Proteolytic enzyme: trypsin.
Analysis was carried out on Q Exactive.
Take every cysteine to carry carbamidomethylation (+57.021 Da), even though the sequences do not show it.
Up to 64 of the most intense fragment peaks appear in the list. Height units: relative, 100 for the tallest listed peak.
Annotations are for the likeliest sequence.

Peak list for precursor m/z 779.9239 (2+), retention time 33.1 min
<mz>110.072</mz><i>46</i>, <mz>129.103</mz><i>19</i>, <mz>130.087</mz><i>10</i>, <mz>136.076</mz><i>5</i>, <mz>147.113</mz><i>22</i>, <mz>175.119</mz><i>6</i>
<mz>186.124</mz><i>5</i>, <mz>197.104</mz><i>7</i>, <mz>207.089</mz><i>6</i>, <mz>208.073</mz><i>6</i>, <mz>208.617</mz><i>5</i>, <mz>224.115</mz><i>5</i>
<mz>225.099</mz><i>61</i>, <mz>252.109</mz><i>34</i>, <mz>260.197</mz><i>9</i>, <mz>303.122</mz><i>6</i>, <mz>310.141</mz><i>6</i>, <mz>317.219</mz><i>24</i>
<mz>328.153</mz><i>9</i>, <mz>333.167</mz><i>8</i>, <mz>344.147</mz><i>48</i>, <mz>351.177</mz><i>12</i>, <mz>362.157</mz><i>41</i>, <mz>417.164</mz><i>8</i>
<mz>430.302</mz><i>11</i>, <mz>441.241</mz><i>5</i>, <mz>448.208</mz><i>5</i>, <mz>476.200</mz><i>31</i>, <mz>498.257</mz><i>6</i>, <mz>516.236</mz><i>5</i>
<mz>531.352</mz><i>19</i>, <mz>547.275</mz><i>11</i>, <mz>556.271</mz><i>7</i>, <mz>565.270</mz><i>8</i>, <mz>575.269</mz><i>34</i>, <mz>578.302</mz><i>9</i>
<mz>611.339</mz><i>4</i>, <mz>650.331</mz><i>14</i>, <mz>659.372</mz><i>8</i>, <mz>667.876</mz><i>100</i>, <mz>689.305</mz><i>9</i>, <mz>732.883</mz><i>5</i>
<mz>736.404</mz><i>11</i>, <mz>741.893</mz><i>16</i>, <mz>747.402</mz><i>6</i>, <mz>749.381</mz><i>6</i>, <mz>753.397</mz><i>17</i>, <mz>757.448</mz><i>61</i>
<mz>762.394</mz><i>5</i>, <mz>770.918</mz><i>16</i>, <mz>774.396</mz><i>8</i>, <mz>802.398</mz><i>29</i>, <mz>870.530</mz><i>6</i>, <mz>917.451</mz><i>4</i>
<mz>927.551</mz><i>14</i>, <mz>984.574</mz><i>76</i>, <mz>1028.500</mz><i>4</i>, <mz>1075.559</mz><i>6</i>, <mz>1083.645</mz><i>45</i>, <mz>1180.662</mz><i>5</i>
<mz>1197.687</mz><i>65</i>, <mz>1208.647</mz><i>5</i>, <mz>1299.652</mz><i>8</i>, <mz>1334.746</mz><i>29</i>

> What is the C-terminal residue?
Lysine, i.e. K.

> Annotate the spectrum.
* 147.113 = y1
* 260.197 = y2
* 317.219 = y3
* 430.302 = y4
* 531.352 = y5
* 757.448 = y7
* 870.530 = y8
* 927.551 = y9
* 984.574 = y10
* 1083.645 = y11
* 1197.687 = y12
* 1334.746 = y13
* 667.876 = y13++
* 736.404 = y14++
* 225.099 = b2
* 362.157 = b3
* 476.200 = b4
* 575.269 = b5
* 689.305 = b7
* 802.398 = b8
* 1028.500 = b10
* 565.270 = b11++
* 1299.652 = b13
* 650.331 = b13++
* 129.103 = y1-H2O
* 130.087 = y1-NH3
* 1180.662 = y12-NH3
* 207.089 = b2-H2O
* 344.147 = b3-H2O
* 556.271 = b11-H2O++
* 197.104 = a2
* 448.208 = a4
* 547.275 = a5
* 770.918 = precursor-H2O++
* 224.115 = HN-CO internal
* 252.109 = HN internal
* 310.141 = PET-H2O internal
* 328.153 = PET internal
* 351.177 = HNV internal
* 498.257 = PETLG internal
* 611.339 = PETLGL internal
* 110.072 = imm(H)

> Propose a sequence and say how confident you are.
SHHNVGGLPETLGLK, probability 99%

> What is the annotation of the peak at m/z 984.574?
The peak at m/z 984.574 belongs to y10, i.e. the last 10 residues (GGLPETLGLK), charge 1+.